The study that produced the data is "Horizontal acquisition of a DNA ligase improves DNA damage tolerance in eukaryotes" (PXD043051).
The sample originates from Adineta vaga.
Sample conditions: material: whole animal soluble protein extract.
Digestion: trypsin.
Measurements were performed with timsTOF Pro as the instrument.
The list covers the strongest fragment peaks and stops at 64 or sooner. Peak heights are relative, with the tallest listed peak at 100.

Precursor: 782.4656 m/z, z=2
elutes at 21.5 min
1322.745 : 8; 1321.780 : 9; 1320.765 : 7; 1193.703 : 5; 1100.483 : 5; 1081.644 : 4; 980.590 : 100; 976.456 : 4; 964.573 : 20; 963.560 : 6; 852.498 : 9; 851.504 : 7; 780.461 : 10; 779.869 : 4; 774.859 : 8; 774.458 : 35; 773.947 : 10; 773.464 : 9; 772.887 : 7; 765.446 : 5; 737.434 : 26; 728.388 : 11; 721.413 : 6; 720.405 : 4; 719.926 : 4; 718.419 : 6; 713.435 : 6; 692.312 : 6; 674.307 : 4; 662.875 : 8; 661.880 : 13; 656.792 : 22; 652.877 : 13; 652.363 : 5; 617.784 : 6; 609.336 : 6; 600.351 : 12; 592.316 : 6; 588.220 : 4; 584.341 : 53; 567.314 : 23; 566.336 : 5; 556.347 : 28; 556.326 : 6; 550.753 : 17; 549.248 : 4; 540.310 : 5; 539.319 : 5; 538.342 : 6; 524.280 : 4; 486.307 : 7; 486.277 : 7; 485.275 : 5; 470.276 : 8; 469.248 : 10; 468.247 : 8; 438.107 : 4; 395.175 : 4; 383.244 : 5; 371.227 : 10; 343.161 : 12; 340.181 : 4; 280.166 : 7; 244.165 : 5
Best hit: KIENVPVALNNKPK 0.99
Modifications: none; Molecular formula: C70H122N20O20; Calculated monoisotopic mass: 1562.9144 Da; Intensity explained: 59%; Backbone bonds with an ion: 10 of 13; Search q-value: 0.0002; Neutral mass: 1562.917 Da
Identified fragments: 980.59 -> y9 | 584.34 -> b5 | 556.35 -> a5 | 567.31 -> b5-NH3 | 964.57 -> b9 | 661.88 -> y12++ | 652.88 -> y12-H2O++ | 600.35 -> y5 | 343.16 -> int(ENV) | 773.95 -> prec-NH3++ | 780.46 -> b7 | 371.23 -> b3 | 773.46 -> prec-H2O++ | 1322.75 -> y12 | 470.28 -> int(LNNK) | 468.25 -> b4-NH3 | 851.50 -> b8 | 486.31 -> y4 | 1320.77 -> b12 | 713.44 -> y6 | 609.34 -> int(PVALNN) | 963.56 -> y9-NH3 | 718.42 -> y13++ | 566.34 -> b5-H2O | 1193.70 -> y11 | 244.17 -> y2 | 485.28 -> b4 | 652.36 -> b12-NH3++